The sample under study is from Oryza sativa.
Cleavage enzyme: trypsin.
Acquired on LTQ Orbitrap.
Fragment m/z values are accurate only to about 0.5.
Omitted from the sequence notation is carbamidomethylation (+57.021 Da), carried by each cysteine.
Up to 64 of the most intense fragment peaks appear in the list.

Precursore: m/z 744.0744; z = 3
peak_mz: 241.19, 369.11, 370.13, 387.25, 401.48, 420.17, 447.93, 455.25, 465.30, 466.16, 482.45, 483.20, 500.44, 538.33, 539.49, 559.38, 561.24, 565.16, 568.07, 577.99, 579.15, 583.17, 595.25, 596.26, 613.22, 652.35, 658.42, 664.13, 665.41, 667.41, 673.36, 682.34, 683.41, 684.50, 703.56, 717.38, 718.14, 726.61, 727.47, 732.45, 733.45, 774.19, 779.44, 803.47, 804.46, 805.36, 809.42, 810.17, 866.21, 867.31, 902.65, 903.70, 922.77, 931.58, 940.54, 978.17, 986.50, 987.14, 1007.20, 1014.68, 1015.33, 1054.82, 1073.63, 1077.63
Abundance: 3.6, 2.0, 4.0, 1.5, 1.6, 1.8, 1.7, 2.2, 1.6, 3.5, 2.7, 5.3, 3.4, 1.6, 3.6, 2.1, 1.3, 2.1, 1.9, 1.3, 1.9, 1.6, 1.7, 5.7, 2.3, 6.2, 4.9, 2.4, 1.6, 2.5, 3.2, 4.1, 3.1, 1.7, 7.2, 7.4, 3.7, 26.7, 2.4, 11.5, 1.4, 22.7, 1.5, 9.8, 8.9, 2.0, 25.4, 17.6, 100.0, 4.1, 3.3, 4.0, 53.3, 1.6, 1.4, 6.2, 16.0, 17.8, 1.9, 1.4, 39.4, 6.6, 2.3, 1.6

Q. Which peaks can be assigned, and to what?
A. b3-H2O = 241.19 | b4-NH3 = 370.13 | b5-NH3 = 483.20 | b5 = 500.44 | y9++ = 539.49 | y5 = 559.38 | b6 = 613.22 | b7-NH3 = 667.41 | y6 = 673.36 | y12++ = 717.38 | y13++ = 774.19 | y14++ = 809.42 | y15++ = 866.21 | y16++ = 922.77 | y17++ or b18++ = 986.50 | y18++ = 1015.33

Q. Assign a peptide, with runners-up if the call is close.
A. SNGQILAINEIFEKNPTTIK
Chance of being right: 0.99

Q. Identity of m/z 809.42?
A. The ion observed at m/z 809.42 is y14++. It represents the last 14 residues (AINEIFEKNPTTIK), charge 2+.

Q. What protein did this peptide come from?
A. Large ribosomal subunit protein eL20 (RPL18A, Q943F3), residues 56 to 75.

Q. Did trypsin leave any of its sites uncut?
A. The number of missed sites is 1: after K14.

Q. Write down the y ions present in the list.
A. y5, y6, y9, y12, y13, y14, y15, y16 and y18.